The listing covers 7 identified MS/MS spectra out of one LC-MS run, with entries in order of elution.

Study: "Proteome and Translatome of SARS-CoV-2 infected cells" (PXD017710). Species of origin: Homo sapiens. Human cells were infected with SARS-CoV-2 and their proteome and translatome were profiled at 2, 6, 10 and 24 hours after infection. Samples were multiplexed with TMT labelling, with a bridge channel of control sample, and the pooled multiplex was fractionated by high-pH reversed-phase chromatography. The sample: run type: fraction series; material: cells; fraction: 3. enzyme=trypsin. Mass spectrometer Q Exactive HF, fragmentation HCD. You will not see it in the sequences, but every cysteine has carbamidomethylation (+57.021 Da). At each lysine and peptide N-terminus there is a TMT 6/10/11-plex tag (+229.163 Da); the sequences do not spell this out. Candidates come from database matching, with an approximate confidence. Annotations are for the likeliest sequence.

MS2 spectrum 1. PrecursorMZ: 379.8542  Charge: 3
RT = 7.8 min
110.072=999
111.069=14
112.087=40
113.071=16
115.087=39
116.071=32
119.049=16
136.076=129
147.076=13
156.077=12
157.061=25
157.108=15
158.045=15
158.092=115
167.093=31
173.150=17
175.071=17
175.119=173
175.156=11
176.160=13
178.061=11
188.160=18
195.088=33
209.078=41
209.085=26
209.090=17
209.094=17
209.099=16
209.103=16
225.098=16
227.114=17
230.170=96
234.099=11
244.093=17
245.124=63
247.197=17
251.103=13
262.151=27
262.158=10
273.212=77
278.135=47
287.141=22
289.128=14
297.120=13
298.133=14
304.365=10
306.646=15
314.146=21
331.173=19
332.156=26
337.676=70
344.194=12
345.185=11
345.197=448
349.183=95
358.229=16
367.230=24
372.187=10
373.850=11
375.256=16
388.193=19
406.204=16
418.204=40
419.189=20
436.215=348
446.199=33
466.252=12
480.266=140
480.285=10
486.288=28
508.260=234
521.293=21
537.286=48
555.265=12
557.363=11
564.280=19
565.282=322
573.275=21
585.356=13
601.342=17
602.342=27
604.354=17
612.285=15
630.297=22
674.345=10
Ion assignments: y1 (175.119) | y2 (262.151) | y3 (349.183) | y4 (436.215) | y5 (573.275) | y5++ (287.141) | y6 (630.297) | b1 (345.197) | b2 (508.260) | b3 (565.282) | y1-H2O (157.108) | y1-NH3 (158.092) | y2-NH3 (245.124) | y3-H2O (331.173) | y3-NH3 (332.156) | y4-H2O (418.204) | y4-NH3 (419.189) | y5-H2O (555.265) | y5-H2O++ (278.135) | y6-H2O (612.285) | y6-H2O++ (306.646) | a2 (480.266) | a3 (537.286) | precursor-H2O+++ (373.850) | internal SS-CO (147.076) | internal SS-H2O (157.061) | internal GH-CO (167.093) | internal SS (175.071) | internal GH (195.088) | internal HS (225.098) | imm H (110.072) | imm R-NH3 (112.087) | imm Y (136.076) | intact tag (230.170)
Assignment: DYGHSSSR
Match probability: 0.99
Molecular formula: C44[13C]4H73N14[15N]O17; Calculated mass: 1136.5413 Da; Precursor error: -0.5 ppm; Residues the ladder does not order: none

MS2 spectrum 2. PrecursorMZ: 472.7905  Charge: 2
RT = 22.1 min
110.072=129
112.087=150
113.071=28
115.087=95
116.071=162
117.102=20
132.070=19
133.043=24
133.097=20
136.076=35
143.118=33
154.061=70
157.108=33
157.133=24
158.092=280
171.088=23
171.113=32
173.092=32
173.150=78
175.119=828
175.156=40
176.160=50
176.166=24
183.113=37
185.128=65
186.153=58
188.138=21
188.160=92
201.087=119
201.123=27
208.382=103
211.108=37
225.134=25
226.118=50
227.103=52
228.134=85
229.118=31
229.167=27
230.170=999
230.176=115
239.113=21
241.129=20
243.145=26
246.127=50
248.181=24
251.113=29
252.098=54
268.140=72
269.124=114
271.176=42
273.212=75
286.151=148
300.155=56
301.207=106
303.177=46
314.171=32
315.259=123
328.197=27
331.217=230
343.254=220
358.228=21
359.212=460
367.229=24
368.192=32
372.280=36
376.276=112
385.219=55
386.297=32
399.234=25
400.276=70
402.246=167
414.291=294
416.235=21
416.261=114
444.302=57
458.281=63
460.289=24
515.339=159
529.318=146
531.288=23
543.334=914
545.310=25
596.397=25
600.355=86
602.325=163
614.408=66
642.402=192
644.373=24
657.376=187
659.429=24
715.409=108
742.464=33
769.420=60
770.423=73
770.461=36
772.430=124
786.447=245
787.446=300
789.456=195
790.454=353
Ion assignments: y1 (175.119) | y4 (416.261) | y6 (644.373) | b1 (301.207) | b2 (400.276) | b3 (529.318) | b4 (600.355) | b5 (657.376) | b6 (770.461) | y1-H2O (157.108) | y1-NH3 (158.092) | y2-NH3 (271.176) | y3-NH3 (328.197) | y4-NH3 (399.234) | a1 (273.212) | a2 (372.280) | a6 (742.464) | imm R-NH3 (112.087) | intact tag (230.170)
Assignment: AVEAGLR
Match probability: 0.95
Molecular formula: C38[13C]4H74N11[15N]O12; Calculated mass: 943.5654 Da; Precursor error: +1.1 ppm; Residues the ladder does not order: none

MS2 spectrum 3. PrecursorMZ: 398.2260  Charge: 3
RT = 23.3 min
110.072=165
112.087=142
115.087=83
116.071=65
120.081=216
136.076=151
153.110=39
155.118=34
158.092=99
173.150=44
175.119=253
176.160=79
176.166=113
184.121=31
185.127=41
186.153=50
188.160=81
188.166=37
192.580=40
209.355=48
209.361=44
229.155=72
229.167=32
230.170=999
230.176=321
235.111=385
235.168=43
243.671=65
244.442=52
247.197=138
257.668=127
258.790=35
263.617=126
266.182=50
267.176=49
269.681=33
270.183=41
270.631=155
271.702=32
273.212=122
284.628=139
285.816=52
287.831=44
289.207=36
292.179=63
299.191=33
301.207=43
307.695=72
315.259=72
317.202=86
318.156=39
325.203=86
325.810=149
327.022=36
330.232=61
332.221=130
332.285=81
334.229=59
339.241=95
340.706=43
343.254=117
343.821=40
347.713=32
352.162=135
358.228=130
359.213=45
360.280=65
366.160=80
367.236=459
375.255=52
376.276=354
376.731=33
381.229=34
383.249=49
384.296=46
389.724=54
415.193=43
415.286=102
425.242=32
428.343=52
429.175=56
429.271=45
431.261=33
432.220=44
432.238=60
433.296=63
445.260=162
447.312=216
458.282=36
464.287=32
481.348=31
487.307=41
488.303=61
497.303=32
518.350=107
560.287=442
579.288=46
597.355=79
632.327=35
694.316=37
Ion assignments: y1 (175.119) | y3 (432.220) | y4 (579.288) | y5 (694.316) | b1 (343.254) | b3++ (307.695) | b4++ (381.229) | b5++ (445.260) | y1-NH3 (158.092) | y3-NH3 (415.193) | b2-H2O (481.348) | b3-NH3 (597.355) | a1 (315.259) | imm R-NH3 (112.087) | imm F (120.081) | intact tag (230.170)
Assignment: LRDFQER
Match probability: 0.90
Molecular formula: C49[13C]4H86N15[15N]O15; Calculated mass: 1191.6563 Da; Precursor error: -0.1 ppm; Residues the ladder does not order: none

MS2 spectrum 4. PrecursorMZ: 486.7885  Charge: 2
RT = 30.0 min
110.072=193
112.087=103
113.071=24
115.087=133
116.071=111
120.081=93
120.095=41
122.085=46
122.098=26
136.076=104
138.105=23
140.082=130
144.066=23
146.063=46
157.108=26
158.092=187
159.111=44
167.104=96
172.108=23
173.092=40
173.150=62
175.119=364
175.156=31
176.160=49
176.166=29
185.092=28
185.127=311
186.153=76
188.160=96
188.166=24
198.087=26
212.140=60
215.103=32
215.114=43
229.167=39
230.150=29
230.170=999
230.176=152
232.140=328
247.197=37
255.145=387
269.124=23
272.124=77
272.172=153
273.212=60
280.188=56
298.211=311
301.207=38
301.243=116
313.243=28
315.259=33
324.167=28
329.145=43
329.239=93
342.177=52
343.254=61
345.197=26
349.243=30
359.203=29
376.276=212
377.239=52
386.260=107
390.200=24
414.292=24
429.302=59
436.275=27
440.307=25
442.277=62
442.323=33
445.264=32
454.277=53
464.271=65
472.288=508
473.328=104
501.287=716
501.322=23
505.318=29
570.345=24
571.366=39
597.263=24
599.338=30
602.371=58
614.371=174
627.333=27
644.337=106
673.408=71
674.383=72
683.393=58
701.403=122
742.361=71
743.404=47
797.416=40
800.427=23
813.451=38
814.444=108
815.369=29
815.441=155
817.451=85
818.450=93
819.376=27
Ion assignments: y1 (175.119) | y2 (272.172) | y3 (359.203) | y4 (472.288) | y6 (644.337) | b1 (329.239) | b2 (386.260) | b3 (501.287) | b4 (614.371) | b5 (701.403) | y1-H2O (157.108) | y1-NH3 (158.092) | y2-NH3 (255.145) | y3-NH3 (342.177) | y4-H2O (454.277) | b5-H2O (683.393) | a1 (301.243) | a5 (673.408) | imm R-NH3 (112.087) | intact tag (230.170)
Assignment: VGDLSPR
Match probability: 0.99
Molecular formula: C39[13C]4H74N11[15N]O13; Calculated mass: 971.5603 Da; Precursor error: +2.2 ppm; Residues the ladder does not order: none

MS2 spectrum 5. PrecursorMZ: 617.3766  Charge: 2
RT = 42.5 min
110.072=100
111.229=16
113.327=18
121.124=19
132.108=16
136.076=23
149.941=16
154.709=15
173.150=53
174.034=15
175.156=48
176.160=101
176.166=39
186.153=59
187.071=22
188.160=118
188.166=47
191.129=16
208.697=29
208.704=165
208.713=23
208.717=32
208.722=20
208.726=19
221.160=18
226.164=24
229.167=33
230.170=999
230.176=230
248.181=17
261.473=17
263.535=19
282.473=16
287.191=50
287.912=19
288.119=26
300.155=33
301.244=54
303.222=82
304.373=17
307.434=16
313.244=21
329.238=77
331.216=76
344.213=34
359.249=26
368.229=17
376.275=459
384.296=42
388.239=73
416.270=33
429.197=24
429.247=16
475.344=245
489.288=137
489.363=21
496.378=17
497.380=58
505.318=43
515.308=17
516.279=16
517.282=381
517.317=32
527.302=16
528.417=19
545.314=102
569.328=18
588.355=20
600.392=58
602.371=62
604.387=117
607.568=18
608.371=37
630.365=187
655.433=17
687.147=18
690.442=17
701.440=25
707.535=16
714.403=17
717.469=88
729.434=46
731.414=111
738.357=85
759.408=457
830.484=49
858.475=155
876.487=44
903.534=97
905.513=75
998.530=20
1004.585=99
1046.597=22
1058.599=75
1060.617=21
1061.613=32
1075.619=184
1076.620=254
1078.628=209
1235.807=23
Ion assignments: y1 (376.275) | y2 (475.344) | y3 (604.387) | y4 (717.469) | y6 (903.534) | b1 (331.216) | b2 (388.239) | b3 (517.282) | b4 (630.365) | b5 (759.408) | b6 (858.475) | y1-NH3 (359.249) | a1 (303.222) | a3 (489.288) | a4 (602.371) | a5 (731.414) | a6 (830.484) | precursor-H2O++ (608.371) | internal GEL (300.155) | internal GELE (429.197) | intact tag (230.170)
Assignment: TGELEVK
Match probability: 0.99
Molecular formula: C49[13C]8H98N10[15N]2O17; Calculated mass: 1232.7382 Da; Precursor error: +0.4 ppm; Residues the ladder does not order: none

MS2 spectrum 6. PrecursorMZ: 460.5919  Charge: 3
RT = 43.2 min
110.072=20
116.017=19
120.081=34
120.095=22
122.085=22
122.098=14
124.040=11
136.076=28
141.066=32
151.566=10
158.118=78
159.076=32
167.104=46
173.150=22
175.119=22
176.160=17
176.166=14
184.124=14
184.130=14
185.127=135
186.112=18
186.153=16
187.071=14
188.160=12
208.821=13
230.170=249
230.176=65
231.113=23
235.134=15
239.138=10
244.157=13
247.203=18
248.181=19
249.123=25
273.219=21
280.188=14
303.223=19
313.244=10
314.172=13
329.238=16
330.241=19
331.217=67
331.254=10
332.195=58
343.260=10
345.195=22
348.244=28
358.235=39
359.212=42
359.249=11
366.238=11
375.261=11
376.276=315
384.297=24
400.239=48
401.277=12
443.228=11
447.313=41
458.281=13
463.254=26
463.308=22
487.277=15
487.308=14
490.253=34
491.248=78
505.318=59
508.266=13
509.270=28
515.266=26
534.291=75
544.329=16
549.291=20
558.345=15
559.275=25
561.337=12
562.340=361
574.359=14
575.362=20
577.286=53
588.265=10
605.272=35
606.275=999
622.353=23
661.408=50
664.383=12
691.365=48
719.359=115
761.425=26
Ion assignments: y1 (376.276) | y2 (505.318) | y3 (562.340) | y4 (661.408) | b1 (331.217) | b2 (491.248) | b3 (606.275) | b4 (719.359) | y1-NH3 (359.249) | y2-H2O (487.308) | y2-H2O++ (244.157) | y3-H2O (544.329) | b3-H2O (588.265) | a1 (303.223) | a2 (463.254) | a4 (691.365) | internal GE-CO (159.076) | internal GE (187.071) | intact tag (230.170)
Assignment: TCDLVGEK
Match probability: 0.99
Molecular formula: C53[13C]8H104N12[15N]2O19S; Calculated mass: 1378.7532 Da; Precursor error: +0.5 ppm; Residues the ladder does not order: none

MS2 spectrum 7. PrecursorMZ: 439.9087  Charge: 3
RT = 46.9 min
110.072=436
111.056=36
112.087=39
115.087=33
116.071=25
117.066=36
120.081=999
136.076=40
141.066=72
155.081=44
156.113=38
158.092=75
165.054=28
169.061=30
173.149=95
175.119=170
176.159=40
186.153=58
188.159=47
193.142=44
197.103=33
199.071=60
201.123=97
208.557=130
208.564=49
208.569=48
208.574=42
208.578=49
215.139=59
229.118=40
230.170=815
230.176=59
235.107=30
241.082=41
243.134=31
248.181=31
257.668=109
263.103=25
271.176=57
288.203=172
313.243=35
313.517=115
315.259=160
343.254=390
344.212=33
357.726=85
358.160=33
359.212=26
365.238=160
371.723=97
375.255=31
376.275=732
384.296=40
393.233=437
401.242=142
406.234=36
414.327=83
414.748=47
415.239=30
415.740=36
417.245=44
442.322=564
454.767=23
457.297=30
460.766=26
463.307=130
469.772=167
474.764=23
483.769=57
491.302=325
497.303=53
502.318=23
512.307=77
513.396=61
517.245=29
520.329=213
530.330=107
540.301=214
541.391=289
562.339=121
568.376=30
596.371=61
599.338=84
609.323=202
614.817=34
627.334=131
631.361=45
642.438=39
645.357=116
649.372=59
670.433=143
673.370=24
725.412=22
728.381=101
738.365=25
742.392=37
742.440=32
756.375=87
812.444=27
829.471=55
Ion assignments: y1 (376.275) | y2 (491.302) | y3 (562.339) | b1 (393.233) | b2 (540.301) | b3 (627.334) | b4 (756.375) | y4-H2O (673.370) | b3-H2O (609.323) | b4-H2O (738.365) | a1 (365.238) | a2 (512.307) | a3 (599.338) | a4 (728.381) | imm F (120.081) | imm Y (136.076) | intact tag (230.170)
Assignment: YFSEADK
Match probability: 0.98
Molecular formula: C55[13C]8H94N10[15N]2O18; Calculated mass: 1316.7018 Da; Precursor error: +1.9 ppm; Residues the ladder does not order: none